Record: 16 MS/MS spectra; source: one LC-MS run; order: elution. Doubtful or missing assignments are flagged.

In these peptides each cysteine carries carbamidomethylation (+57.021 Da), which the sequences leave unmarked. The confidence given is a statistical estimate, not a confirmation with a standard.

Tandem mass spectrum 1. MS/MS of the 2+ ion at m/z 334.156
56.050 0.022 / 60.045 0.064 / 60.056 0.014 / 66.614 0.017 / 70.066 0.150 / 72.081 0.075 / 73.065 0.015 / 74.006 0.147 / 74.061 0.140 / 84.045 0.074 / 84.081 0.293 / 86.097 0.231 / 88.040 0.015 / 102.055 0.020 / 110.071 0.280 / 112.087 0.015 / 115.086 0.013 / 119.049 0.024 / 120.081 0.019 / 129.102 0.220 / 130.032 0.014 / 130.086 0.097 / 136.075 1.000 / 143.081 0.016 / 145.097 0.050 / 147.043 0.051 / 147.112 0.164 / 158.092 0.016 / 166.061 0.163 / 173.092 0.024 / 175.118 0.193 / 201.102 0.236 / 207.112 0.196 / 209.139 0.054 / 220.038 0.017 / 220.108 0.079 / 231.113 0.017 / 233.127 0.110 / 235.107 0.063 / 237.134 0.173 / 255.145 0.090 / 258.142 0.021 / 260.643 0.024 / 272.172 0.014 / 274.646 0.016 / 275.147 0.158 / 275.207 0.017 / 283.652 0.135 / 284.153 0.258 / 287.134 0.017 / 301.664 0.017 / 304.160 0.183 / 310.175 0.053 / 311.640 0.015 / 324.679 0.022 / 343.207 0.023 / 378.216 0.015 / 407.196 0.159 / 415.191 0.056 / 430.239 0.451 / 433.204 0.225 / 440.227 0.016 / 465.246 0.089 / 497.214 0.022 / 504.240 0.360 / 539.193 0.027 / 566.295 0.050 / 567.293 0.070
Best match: unidentified

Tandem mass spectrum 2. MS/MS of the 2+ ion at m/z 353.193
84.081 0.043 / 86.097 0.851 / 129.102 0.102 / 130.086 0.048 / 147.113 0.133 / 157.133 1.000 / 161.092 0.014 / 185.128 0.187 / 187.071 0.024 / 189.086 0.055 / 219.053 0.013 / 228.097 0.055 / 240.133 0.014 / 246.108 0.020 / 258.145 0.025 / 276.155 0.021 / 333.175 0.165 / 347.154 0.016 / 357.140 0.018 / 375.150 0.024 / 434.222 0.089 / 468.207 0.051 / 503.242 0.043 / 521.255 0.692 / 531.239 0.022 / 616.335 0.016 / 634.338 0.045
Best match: ALSTGEK
Match confidence: near certain, 98%
Labelled peaks:
y1	147.113
y2	276.155
y3	333.175
y4	434.222
y5	521.255
y6	634.338
b2	185.128
y1-H2O	129.102
y1-NH3	130.086
y2-H2O	258.145
y5-H2O	503.242
a2	157.133
ST-CO internal	161.092
GE internal	187.071
ST internal	189.086
STG-H2O internal	228.097
STG internal	246.108
STGE internal	375.150
immonium K-NH3	84.081
immonium L/I	86.097

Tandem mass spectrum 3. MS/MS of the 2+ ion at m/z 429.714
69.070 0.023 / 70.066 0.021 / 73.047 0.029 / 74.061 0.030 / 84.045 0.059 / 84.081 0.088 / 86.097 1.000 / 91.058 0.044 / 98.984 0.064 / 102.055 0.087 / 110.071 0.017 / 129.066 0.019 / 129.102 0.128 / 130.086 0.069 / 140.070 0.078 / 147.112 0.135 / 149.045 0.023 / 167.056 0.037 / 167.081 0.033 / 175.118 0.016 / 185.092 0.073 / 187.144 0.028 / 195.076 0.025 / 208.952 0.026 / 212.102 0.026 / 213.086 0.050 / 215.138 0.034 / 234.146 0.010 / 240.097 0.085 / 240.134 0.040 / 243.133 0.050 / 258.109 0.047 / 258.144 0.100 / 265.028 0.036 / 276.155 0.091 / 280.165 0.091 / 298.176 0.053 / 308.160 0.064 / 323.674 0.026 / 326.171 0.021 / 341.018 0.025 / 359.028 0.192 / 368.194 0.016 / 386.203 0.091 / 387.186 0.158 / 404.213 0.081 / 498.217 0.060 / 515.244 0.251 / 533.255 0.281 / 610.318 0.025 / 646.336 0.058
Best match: PDLEEQK
Match confidence: toss-up, 60%
Labelled peaks:
y1	147.112
y3	404.213
y4	533.255
y5	646.336
y5²⁺	323.674
b2	213.086
b3	326.171
y1-H2O	129.102
y1-NH3	130.086
y2-NH3	258.144
y3-H2O	386.203
y3-NH3	387.186
y4-H2O	515.244
b2-H2O	195.076
b3-H2O	308.160
a2	185.092
a3	298.176
LE-CO internal	215.138
EQ-H2O internal	240.097
LE internal	243.133
EQ internal	258.109
immonium P	70.066
immonium E-H2O	84.045
immonium K-NH3	84.081
immonium L/I	86.097
immonium E	102.055

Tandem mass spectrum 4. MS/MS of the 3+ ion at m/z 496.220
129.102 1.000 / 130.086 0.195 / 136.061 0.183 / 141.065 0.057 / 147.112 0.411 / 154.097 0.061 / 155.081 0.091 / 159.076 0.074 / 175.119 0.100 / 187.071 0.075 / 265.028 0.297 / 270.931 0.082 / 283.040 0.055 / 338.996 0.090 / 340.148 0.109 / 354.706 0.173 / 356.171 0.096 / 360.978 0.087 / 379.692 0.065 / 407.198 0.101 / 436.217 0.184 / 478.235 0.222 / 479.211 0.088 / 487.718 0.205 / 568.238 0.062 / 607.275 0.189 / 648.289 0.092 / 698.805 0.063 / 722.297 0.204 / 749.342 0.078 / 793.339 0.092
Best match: unknown

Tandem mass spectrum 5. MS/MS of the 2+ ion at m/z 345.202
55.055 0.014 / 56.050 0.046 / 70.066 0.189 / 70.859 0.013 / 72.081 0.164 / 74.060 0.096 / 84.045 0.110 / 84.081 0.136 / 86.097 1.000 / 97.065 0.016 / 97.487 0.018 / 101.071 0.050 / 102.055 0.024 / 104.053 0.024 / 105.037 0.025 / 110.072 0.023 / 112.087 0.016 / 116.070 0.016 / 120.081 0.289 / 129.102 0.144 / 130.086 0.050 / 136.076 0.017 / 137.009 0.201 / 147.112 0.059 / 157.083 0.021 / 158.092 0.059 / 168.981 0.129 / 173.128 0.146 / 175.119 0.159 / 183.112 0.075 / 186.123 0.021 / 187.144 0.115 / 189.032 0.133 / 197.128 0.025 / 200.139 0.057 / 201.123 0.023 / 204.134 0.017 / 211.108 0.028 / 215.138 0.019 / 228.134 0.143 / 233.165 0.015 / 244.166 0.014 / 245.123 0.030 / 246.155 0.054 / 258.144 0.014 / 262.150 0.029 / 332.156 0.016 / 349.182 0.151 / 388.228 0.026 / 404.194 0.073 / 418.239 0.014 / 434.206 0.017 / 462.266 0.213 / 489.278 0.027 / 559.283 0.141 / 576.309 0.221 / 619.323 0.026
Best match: unknown

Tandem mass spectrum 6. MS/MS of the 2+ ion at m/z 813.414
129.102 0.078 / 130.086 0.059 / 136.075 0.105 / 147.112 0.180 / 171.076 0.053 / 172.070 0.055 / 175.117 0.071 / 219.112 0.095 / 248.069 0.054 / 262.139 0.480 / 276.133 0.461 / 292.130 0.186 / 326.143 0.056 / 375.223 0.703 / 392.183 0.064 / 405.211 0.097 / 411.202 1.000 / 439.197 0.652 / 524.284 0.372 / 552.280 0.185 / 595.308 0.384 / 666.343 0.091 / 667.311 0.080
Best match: no peptide assigned

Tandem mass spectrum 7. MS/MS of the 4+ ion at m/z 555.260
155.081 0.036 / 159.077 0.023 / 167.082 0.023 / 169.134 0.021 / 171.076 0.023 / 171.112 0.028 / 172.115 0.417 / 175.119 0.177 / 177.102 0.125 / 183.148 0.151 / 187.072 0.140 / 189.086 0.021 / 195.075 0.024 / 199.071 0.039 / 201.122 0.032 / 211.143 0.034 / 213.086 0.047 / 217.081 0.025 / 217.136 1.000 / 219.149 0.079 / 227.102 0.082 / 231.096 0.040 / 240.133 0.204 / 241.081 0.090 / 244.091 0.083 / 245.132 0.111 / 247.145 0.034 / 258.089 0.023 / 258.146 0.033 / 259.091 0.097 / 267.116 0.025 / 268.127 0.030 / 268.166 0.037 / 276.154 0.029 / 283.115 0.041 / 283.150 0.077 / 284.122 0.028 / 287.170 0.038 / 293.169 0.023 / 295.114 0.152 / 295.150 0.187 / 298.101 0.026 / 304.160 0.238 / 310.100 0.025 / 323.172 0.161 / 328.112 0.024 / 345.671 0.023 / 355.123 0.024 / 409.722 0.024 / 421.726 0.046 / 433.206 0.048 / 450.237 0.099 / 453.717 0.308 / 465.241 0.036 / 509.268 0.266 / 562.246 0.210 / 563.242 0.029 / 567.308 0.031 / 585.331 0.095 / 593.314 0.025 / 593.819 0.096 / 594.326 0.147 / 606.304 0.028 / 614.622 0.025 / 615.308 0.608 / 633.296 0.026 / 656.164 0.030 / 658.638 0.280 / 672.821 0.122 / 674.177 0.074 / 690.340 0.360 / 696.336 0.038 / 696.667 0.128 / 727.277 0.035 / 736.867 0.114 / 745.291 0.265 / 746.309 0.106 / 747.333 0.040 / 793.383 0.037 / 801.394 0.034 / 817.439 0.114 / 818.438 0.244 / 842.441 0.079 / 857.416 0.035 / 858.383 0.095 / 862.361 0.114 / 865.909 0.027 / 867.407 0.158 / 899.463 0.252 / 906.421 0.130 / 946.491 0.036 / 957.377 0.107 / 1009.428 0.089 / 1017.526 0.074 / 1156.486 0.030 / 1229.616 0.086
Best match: no reliable match

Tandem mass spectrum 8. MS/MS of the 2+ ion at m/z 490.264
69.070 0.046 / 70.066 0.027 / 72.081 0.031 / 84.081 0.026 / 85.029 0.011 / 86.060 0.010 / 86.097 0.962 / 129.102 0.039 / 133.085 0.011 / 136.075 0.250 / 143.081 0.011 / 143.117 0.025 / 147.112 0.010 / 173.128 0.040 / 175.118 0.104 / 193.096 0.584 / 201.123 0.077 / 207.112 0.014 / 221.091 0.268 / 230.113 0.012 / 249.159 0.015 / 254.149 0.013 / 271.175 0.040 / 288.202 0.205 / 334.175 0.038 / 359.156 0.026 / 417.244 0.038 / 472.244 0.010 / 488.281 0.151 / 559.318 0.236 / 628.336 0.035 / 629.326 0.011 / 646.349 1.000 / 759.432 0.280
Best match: GYGETALLR
Match confidence: long shot, 15%
Alternatives: GVPPPEDLR [long shot, 15%]
The evidence is split between these peptides.
Labelled peaks for the first candidate:
y1	175.118
y2	288.202
y7	759.432
b2	221.091
y2-NH3	271.175
a2	193.096
GETA internal	359.156
immonium L/I	86.097
immonium Y	136.075

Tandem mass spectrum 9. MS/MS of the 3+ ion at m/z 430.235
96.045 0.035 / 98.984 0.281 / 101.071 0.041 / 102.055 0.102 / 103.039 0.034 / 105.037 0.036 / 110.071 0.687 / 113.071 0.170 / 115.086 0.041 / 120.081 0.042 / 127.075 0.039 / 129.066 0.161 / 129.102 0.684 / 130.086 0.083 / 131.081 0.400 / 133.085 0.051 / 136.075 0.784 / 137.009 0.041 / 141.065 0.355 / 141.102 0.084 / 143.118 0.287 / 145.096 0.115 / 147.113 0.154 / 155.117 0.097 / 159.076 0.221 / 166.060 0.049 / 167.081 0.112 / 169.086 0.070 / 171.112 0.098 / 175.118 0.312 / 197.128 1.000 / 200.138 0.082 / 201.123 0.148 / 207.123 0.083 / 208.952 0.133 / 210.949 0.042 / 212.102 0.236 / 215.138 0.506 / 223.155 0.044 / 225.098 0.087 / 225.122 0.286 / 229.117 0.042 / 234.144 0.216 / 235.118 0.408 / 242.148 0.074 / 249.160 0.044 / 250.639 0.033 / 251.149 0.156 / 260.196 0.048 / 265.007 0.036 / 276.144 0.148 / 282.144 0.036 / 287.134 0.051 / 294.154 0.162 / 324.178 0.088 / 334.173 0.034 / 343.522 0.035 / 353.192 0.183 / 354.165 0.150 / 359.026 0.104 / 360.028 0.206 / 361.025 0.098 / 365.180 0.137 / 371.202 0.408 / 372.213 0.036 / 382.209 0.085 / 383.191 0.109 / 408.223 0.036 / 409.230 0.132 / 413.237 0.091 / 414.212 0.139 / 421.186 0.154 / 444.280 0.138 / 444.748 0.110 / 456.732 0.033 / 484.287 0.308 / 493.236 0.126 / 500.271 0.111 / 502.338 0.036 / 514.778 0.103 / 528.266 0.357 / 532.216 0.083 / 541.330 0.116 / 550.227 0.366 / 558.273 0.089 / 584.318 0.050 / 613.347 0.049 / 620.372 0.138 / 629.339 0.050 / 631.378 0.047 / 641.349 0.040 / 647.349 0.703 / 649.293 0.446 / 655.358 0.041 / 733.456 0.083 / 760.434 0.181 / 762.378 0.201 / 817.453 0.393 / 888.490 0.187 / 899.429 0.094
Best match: no peptide assigned
Seems to contain ions of: GVHPHIVEMDR (3+, m/z 430.55): y1 175.118, b3 294.154, y3 421.186, b5 528.266, y4 550.227, b6 641.349, y5 649.293, y6 762.378

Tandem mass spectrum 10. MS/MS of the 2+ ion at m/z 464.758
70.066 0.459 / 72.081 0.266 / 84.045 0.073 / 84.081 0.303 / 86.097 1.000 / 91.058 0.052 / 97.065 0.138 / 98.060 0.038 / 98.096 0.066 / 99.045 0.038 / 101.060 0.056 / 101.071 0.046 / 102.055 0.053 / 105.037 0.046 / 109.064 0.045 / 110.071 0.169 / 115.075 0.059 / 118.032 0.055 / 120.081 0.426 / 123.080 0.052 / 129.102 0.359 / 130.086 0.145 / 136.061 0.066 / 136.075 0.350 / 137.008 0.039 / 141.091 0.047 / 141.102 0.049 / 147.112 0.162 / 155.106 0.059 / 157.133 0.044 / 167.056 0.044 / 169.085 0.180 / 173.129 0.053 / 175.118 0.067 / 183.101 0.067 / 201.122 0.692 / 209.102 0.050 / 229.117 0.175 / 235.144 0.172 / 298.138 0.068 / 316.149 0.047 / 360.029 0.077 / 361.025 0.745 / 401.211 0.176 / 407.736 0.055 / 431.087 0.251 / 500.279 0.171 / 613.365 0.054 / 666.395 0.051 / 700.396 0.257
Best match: DLSLVPER
Match confidence: likely, 80%
Labelled peaks:
y1	175.118
y3	401.211
y4	500.279
y5	613.365
y6	700.396
b2	229.117
b3	316.149
b3-H2O	298.138
a2	201.122
immonium P	70.066
immonium V	72.081
immonium E-H2O	84.045
immonium L/I	86.097
immonium E	102.055

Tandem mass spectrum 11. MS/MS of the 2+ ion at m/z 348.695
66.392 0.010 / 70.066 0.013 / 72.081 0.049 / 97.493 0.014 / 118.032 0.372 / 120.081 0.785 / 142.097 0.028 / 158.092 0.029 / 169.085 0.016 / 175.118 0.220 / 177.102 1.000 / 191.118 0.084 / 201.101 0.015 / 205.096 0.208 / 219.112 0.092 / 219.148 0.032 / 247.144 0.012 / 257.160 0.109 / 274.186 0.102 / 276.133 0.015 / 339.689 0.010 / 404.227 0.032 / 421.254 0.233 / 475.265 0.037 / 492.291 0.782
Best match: unidentified

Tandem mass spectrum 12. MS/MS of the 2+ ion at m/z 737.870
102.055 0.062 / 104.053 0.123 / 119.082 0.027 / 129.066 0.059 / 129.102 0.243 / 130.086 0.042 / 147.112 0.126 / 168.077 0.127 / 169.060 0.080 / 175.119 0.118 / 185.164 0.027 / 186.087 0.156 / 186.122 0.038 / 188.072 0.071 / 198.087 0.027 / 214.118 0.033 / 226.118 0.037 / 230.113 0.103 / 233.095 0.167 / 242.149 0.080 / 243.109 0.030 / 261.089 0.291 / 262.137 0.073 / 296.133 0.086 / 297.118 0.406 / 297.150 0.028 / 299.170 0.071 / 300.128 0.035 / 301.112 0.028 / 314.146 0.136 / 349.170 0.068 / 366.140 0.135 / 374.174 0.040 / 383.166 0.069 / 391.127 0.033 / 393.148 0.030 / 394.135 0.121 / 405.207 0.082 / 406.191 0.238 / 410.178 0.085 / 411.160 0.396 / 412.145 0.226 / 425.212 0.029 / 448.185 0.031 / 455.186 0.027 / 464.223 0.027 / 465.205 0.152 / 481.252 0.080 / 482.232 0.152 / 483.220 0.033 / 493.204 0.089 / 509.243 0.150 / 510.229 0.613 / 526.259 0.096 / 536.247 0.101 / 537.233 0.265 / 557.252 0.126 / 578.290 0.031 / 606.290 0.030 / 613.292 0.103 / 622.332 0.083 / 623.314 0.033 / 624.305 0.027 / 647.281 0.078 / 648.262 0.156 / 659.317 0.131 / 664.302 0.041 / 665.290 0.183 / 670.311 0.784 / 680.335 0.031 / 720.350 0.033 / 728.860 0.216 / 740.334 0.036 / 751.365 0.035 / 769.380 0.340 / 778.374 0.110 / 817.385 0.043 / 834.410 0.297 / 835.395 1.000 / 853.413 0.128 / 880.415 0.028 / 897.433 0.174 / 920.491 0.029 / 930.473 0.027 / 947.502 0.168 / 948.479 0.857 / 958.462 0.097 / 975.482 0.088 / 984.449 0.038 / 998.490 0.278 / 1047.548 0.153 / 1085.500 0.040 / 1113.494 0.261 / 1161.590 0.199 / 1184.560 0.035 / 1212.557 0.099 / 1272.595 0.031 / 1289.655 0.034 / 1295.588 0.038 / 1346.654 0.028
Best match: unknown
Seems to contain ions of: MELERPGGNEVTQVGSTSYR (3+, m/z 737.35): y1 175.119, b2 261.089, b3 374.174, y3 425.212, y4 526.259, y5 613.292, b5 659.317, y6 670.311, y7 769.380, y9 998.490, b10 1113.494

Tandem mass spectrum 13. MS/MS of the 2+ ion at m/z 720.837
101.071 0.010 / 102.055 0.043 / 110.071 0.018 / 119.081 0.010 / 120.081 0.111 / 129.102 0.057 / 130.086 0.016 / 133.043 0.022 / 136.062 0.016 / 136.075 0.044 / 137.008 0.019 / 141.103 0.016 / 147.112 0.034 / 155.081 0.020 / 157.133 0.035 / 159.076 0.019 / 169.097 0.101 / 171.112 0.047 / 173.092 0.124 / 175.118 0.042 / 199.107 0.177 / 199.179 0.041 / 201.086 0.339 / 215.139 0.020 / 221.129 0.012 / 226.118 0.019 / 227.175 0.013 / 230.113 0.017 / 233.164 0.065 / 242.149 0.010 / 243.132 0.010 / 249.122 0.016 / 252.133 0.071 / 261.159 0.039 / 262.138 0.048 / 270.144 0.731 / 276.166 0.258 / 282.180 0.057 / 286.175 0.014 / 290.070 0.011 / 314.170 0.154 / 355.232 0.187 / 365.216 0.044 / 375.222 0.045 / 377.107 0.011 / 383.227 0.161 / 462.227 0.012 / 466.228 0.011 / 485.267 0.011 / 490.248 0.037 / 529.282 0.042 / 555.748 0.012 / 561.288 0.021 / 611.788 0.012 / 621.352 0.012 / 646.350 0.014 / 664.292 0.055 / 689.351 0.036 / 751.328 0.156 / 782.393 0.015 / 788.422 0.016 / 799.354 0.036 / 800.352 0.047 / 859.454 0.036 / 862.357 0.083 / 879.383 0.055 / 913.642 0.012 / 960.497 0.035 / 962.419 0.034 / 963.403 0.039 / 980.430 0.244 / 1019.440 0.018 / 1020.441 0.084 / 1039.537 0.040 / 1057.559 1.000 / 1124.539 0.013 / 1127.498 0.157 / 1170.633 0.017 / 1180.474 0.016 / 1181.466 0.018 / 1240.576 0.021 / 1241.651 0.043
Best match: none found
Seems to contain ions of: TPAIPTAVNLADTR (2+, m/z 720.40): y1 175.118, b2 199.107, b3 270.144, y2 276.166, b4 383.227, y4 462.227, y7 788.422, y10 1057.559

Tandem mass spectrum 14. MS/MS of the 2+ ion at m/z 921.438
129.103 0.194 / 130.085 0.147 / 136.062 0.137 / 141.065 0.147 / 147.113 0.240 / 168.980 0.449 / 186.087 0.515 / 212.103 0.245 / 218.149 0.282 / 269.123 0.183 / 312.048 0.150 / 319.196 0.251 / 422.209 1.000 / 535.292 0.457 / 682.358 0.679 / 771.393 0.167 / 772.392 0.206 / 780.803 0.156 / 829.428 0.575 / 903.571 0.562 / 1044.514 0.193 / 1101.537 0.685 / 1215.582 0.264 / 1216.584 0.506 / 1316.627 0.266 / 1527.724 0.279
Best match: no peptide assigned

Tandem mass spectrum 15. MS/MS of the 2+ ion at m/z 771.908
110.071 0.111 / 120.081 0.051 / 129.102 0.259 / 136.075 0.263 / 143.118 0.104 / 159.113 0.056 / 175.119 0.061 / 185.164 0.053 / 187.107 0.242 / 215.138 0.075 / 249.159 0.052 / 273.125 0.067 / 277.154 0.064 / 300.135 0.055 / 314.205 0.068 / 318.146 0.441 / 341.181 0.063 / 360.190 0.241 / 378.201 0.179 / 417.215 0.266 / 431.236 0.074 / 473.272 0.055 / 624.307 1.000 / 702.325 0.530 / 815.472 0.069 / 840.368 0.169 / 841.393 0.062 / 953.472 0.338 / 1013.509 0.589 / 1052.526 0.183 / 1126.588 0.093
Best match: M(ox)GVILEFRKYDR
Match confidence: long shot, 35%
Labelled peaks:
y1	175.119
y7	1013.509
y8	1126.588
b4	417.215
immonium F	120.081
immonium Y	136.075

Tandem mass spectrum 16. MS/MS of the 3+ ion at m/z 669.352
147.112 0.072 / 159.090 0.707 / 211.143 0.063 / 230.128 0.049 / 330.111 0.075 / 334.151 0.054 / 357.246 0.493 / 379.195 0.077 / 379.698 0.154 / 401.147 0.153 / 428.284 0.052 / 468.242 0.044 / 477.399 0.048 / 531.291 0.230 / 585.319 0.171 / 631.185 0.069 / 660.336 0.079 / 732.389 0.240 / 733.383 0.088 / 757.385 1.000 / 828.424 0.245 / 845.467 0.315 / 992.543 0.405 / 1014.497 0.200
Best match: unknown

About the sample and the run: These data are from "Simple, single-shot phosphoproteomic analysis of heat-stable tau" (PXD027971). The study covers Macaca mulatta and Rattus norvegicus. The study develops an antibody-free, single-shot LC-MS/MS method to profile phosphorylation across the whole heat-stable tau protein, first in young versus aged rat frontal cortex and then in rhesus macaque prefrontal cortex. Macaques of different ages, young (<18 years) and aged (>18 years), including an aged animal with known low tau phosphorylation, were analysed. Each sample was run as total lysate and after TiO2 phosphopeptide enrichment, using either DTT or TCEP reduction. Conditions of this sample: material: dorsolateral prefrontal cortex; time: 7 years of age; age group: young; extract: heat-stable fraction, total lysate (unenriched). Digested with trypsin. MS instrument: Q Exactive.